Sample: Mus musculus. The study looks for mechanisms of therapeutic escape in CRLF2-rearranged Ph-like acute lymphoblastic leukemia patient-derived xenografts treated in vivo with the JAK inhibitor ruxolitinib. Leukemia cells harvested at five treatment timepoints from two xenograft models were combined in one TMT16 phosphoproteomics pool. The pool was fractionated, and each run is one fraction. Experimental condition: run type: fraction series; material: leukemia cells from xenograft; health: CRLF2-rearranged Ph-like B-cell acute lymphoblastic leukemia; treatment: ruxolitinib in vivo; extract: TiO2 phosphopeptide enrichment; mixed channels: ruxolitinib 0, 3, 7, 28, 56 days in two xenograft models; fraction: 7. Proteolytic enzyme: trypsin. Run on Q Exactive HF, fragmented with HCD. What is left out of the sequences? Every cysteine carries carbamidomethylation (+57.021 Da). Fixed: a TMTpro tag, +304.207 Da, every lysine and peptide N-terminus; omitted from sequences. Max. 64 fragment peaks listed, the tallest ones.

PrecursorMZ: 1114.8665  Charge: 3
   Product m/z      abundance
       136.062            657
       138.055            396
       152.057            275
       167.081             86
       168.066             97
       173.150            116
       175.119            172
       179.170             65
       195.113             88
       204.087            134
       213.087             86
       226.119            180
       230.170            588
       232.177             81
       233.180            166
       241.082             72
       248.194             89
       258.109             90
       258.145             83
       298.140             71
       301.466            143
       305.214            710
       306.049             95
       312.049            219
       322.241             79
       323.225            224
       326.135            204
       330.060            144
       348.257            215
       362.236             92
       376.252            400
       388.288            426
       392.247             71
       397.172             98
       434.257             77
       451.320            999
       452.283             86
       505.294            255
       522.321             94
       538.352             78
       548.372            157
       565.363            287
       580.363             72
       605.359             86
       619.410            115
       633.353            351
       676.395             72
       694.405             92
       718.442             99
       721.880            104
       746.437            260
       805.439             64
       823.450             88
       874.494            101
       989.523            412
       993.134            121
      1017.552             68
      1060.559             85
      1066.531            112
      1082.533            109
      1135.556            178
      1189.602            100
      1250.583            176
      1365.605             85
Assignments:
* 451.320 = y1
* 565.363 = y2
* 694.405 = y3
* 823.450 = y4
* 1066.531 = y6
* 376.252 = b1
* 505.294 = b2
* 633.353 = b3
* 746.437 = b4
* 874.494 = b5
* 989.523 = b6
* 1060.559 = b7
* 1189.602 = b8
* 676.395 = y3-H2O
* 805.439 = y4-H2O
* 1135.556 = y7-H3PO4
* 1250.583 = y8-H3PO4
* 1365.605 = y9-H3PO4
* 348.257 = a1
* 605.359 = a3
* 718.442 = a4
* 305.214 = intact tag
Call: AEQLQDAEEEKDDS[Phospho]NEEENK
Probability correct: 0.99
Other contenders: none
Modifications: phosphorylation on S14
Calculated monoisotopic mass: 3341.5606 Da
Matched intensity: 45%
Bonds covered: 13 of 19
Source protein: Thioredoxin-related transmembrane protein 4 (Tmx4, Q8C0L0)
Residues: 234-253
Species: Mus musculus
Cleavage: one end was not made by the enzyme